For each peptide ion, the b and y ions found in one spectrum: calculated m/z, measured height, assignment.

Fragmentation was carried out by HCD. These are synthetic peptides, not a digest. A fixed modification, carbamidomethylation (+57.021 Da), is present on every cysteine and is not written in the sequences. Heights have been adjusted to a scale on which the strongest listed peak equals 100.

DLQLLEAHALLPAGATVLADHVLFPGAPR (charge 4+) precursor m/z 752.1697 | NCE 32
175.119 Th, 5 = y1
229.118 Th, 33 = b2
249.145 Th, 5 = y5++
272.172 Th, 11 = y2
343.209 Th, 3 = y3
357.177 Th, 35 = b3
400.230 Th, 6 = y4
460.745 Th, 5 = b8++
470.261 Th, 16 = b4
496.264 Th, 8 = b9++
497.283 Th, 100 = y5
498.281 Th, 23 = y14+++
552.806 Th, 2 = b10++
554.799 Th, 2 = y10++
583.345 Th, 5 = b5
590.317 Th, 6 = y11++
596.997 Th, 38 = y18+++
609.348 Th, 2 = b11++
634.691 Th, 1 = y19+++
644.352 Th, 39 = y6
646.859 Th, 10 = y12++
696.393 Th, 8 = y13++
712.388 Th, 4 = b6
741.751 Th, 4 = y22+++
746.917 Th, 14 = y14++
750.414 Th, 2 = b22+++
757.436 Th, 55 = y7
782.436 Th, 6 = y15++
783.425 Th, 8 = b7
808.445 Th, 3 = y24+++
810.946 Th, 33 = y16++
846.465 Th, 37 = y17++
856.504 Th, 24 = y8
883.834 Th, 11 = y26+++
894.991 Th, 93 = y18++
920.484 Th, 11 = b8
926.520 Th, 5 = y27+++
951.533 Th, 15 = y19++
991.521 Th, 34 = b9
993.563 Th, 25 = y9
1008.075 Th, 6 = y20++
1043.594 Th, 5 = y21++
1104.605 Th, 44 = b10
1108.590 Th, 17 = y10
1112.124 Th, 2 = y22++
1147.642 Th, 2 = y23++
1179.627 Th, 21 = y11
1181.660 Th, 6 = b23++
1217.689 Th, 27 = b11
1292.711 Th, 23 = y12
1391.779 Th, 4 = y13
1492.827 Th, 3 = y14
1788.976 Th, 2 = y18

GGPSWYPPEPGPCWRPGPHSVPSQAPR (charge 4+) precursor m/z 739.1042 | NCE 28
299.135 Th, 3 = b4
485.214 Th, 3 = b5
648.278 Th, 5 = b6
655.352 Th, 7 = y6
661.664 Th, 13 = y18+++
737.029 Th, 4 = y20+++
769.380 Th, 100 = y21+++
823.734 Th, 5 = y22+++
914.955 Th, 1 = y16++
943.466 Th, 3 = y17++
991.992 Th, 17 = y18++
1056.513 Th, 1 = y19++
1105.040 Th, 9 = y20++

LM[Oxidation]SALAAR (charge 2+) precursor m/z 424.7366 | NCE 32
175.119 Th, 23 = y1
215.642 Th, 1 = y4++
246.156 Th, 5 = y2
261.127 Th, 6 = b2
317.193 Th, 14 = y3
348.159 Th, 3 = b3
368.195 Th, 1 = y7++
430.277 Th, 18 = y4
501.314 Th, 18 = y5
588.346 Th, 100 = y6
735.382 Th, 11 = y7

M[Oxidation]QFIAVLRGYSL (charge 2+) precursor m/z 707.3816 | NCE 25
132.102 Th, 3 = y1
219.134 Th, 23 = y2
276.101 Th, 90 = b2
382.197 Th, 2 = y3
423.170 Th, 84 = b3
439.219 Th, 3 = y4
488.276 Th, 5 = b8++
516.787 Th, 5 = b9++
536.254 Th, 36 = b4
595.320 Th, 22 = y5
598.318 Th, 16 = b10++
607.291 Th, 14 = b5
641.834 Th, 20 = b11++
706.359 Th, 11 = b6
708.404 Th, 95 = y6
807.472 Th, 36 = y7
819.443 Th, 4 = b7
878.509 Th, 100 = y8
975.544 Th, 7 = b8
991.594 Th, 61 = y9
1032.566 Th, 2 = b9
1138.662 Th, 54 = y10
1195.629 Th, 7 = b10
1266.720 Th, 3 = y11

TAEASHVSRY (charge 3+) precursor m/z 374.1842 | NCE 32
173.092 Th, 60 = b2
182.081 Th, 3 = y1
331.174 Th, 56 = y5++
338.182 Th, 4 = y2
374.690 Th, 32 = y6++
410.209 Th, 21 = y7++
425.214 Th, 66 = y3
474.730 Th, 11 = y8++
510.249 Th, 11 = y9++
524.283 Th, 100 = y4
661.342 Th, 35 = y5
748.374 Th, 38 = y6
819.411 Th, 30 = y7
948.453 Th, 1 = y8

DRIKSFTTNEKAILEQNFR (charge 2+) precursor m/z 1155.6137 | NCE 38
175.119 Th, 100 = y1
272.135 Th, 59 = b2
322.187 Th, 24 = y2
385.219 Th, 14 = b3
436.230 Th, 24 = y3
513.314 Th, 22 = b4
564.289 Th, 86 = y4
693.331 Th, 22 = y5
696.367 Th, 39 = b12++
747.415 Th, 10 = b6
752.910 Th, 18 = b13++
806.416 Th, 24 = y6
873.973 Th, 10 = b15++
919.500 Th, 18 = y7
963.508 Th, 11 = y16++
990.537 Th, 32 = y8
1063.553 Th, 10 = b9
1098.100 Th, 86 = y18++
1118.632 Th, 37 = y9
1192.596 Th, 16 = b10
1247.674 Th, 9 = y10
1361.717 Th, 10 = y11
1462.765 Th, 10 = y12

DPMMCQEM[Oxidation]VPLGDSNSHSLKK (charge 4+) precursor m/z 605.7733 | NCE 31
147.113 Th, 6 = y1
213.087 Th, 7 = b2
275.208 Th, 3 = y2
344.127 Th, 7 = b3
428.230 Th, 24 = y12+++
450.749 Th, 7 = y8++
475.168 Th, 5 = b4
475.324 Th, 3 = y4
536.773 Th, 14 = y10++
593.315 Th, 16 = y11++
612.383 Th, 1 = y5
635.199 Th, 5 = b5
641.841 Th, 100 = y12++
691.375 Th, 8 = y13++
763.257 Th, 7 = b6
764.893 Th, 2 = y14++
892.300 Th, 12 = b7
900.490 Th, 4 = y8
1015.517 Th, 2 = y9
1039.335 Th, 11 = b8
1072.538 Th, 8 = y10
1138.404 Th, 3 = b9
1185.622 Th, 3 = y11

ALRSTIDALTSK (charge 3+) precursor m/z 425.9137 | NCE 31
147.113 Th, 16 = y1
185.128 Th, 7 = b2
224.642 Th, 2 = y4++
234.145 Th, 34 = y2
265.158 Th, 5 = b5++
335.193 Th, 59 = y3
341.230 Th, 8 = b3
379.214 Th, 5 = b7++
428.262 Th, 5 = b4
448.277 Th, 32 = y4
519.314 Th, 33 = y5
529.309 Th, 100 = b5
546.306 Th, 8 = y10++
602.848 Th, 5 = y11++
634.341 Th, 79 = y6
642.393 Th, 14 = b6
747.425 Th, 3 = y7
757.420 Th, 27 = b7
828.457 Th, 14 = b8

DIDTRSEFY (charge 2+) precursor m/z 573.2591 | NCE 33
182.081 Th, 50 = y1
229.118 Th, 12 = b2
329.150 Th, 14 = y2
344.145 Th, 2 = b3
601.294 Th, 5 = b5
688.326 Th, 4 = b6
701.325 Th, 6 = y5
802.373 Th, 40 = y6
817.369 Th, 54 = b7
917.400 Th, 100 = y7
964.437 Th, 27 = b8

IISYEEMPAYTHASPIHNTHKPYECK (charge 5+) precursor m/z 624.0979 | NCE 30
147.113 Th, 6 = y1
227.175 Th, 32 = b2
307.143 Th, 20 = y2
314.207 Th, 8 = b3
348.655 Th, 5 = y5++
588.777 Th, 8 = y9++
599.249 Th, 2 = y4
606.313 Th, 5 = b5
606.962 Th, 6 = y15+++
640.644 Th, 6 = y16+++
657.306 Th, 11 = y10++
694.999 Th, 9 = y17+++
696.302 Th, 34 = y5
718.678 Th, 12 = y18+++
719.342 Th, 11 = b19+++
735.356 Th, 6 = b6
751.029 Th, 100 = y19+++
762.375 Th, 14 = y12++
794.709 Th, 26 = y20+++
805.891 Th, 15 = y13++
824.397 Th, 8 = y6
837.723 Th, 11 = y21+++
841.409 Th, 18 = y14++
880.737 Th, 12 = y22+++
909.939 Th, 17 = y15++
960.463 Th, 14 = y16++
961.456 Th, 15 = y7
1041.994 Th, 6 = y17++
1062.504 Th, 6 = y8
1077.513 Th, 6 = y18++
1078.510 Th, 5 = b19++
1126.039 Th, 22 = y19++
1176.547 Th, 5 = y9